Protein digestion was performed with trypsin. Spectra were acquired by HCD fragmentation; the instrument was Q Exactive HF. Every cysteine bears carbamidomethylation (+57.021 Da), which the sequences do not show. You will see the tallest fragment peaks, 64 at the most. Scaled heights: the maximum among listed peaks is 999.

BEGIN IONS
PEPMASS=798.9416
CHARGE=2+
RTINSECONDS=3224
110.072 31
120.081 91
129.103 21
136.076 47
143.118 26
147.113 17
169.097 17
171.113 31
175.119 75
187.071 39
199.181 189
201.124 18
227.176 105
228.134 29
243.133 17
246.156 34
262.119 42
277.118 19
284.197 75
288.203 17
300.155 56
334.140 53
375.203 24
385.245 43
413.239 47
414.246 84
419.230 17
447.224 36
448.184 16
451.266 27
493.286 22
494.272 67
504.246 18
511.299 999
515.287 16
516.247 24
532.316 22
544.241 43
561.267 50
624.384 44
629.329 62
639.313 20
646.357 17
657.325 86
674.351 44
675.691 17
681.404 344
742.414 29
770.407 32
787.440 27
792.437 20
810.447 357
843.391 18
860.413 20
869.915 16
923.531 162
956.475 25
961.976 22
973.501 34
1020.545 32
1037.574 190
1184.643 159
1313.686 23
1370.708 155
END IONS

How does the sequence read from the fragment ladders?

The precursor ion (m/z 798.9416, charge 2+) has a neutral mass of 1595.869 Da.

y series, read from the C-terminus, beginning at water plus a proton (19.018):
y1 175.119: +156.101 = R
y2 246.156: +71.037 = A
y4 414.246: +168.090 = a gap that fits A + P (order open)
y5 511.299: +97.053 = P
y6 624.384: +113.085 = L/I
y7 681.404: +57.020 = G
y8 810.447: +129.043 = E
y9 923.531: +113.084 = L/I
y10 1037.574: +114.043 = N
y11 1184.643: +147.069 = F
y12 1313.686: +129.043 = E
y13 1370.708: +57.022 = G
The last y ion falls 226.17 short of MH+, which corresponds to a gap consistent with L/I + L/I

Start at 1.007 (a proton) and follow the b series from the N-terminus:
b2 227.176: +226.169 = a gap consistent with L/I + L/I
b3 284.197: +57.021 = G
b4 413.239: +129.042 = E
b6 674.351: +261.112 = a gap that fits F + N (order open)
b7 787.440: +113.089 = L/I
b(n) 973.501: +186.061 = a gap that fits W, or A + D, or E + G (order open)

So far the sequence reads [226.169]GEFNLEGLP[168.090]AR, with masses in place of the unread parts. Each L may be isoleucine.

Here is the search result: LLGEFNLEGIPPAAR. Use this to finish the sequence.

The gap of 226.169 is LL, calculated 226.168.
The gap of 168.090 is PA, calculated 168.090.
The whole peptide comes to 1595.867 Da, against 1595.869 measured.

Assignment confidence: 99%
Explained peaks:
m/z 120.081: immonium F
m/z 143.118: int(LG-CO)
m/z 169.097: int(PA)
m/z 171.113: int(LG)
m/z 175.119: y1+
m/z 187.071: int(GE)
m/z 199.181: a2+
m/z 227.176: b2+
m/z 228.134: int(NL)
m/z 243.133: int(LE)
m/z 246.156: y2+
m/z 262.119: int(FN)
m/z 277.118: int(EF)
m/z 284.197: b3+
m/z 300.155: int(LGE)
m/z 334.140: int(GEF)
m/z 375.203: int(FNL)
m/z 385.245: a4+
m/z 413.239: b4+
m/z 414.246: y4+
m/z 447.224: int(LGEF)
m/z 448.184: int(GEFN)
m/z 494.272: y5-NH3+
m/z 504.246: int(EFNL)
m/z 511.299: y5+
m/z 624.384: y6+
m/z 646.357: a6+
m/z 657.325: b6-NH3+
m/z 674.351: b6+
m/z 681.404: y7+
m/z 770.407: b7-NH3+
m/z 787.440: b7+
m/z 792.437: y8-H2O+
m/z 810.447: y8+
m/z 923.531: y9+
m/z 956.475: b9-NH3+
m/z 973.501: b9+
m/z 1020.545: y10-NH3+
m/z 1037.574: y10+
m/z 1184.643: y11+
m/z 1313.686: y12+
m/z 1370.708: y13+